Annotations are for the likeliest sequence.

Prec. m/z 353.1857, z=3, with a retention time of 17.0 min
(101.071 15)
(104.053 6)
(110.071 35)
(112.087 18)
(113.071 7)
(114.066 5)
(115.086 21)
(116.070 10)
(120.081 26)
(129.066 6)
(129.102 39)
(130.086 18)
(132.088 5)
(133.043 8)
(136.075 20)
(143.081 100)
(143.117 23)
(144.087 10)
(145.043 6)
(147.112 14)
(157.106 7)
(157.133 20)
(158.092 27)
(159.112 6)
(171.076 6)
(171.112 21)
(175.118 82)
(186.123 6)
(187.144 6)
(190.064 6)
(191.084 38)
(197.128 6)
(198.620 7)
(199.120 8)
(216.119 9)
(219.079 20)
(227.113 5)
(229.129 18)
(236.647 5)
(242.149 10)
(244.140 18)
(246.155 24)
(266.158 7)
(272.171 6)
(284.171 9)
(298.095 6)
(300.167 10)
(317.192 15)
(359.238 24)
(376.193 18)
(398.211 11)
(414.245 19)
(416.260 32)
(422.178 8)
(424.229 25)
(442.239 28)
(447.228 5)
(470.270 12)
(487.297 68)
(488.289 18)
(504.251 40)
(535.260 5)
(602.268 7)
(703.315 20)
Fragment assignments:
mz,ion
147.112,y1 +K
284.171,y2 +H
602.268,y5 +SAC[Carbamidomethyl]
703.315,y6 +T
171.112,b2 +VA
242.149,b3 +A
129.102,y1-H2O
130.086,y1-NH3
266.158,y2-H2O
143.117,a2
110.071,imm(H)
133.043,imm(C(cam))
Top hit: VAAITSAC[Carbamidomethyl]HK
ID confidence: 85%
Chemical formula: C44H76N14O14S | Monoisotopic mass: 1056.5386 Da | Error: -3.2 ppm | Bond coverage: 6 of 9 | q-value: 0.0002 | Protein: Protein S100-P (S100P, P25815) | Residues: 78-87

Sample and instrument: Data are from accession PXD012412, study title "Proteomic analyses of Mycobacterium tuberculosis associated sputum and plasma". Organisms in this study: Mycobacterium tuberculosis and Homo sapiens. Sample conditions: extract: FASP tryptic digest. Enzyme used for proteolysis: trypsin. MS instrument: Q Exactive | fragmentation: HCD.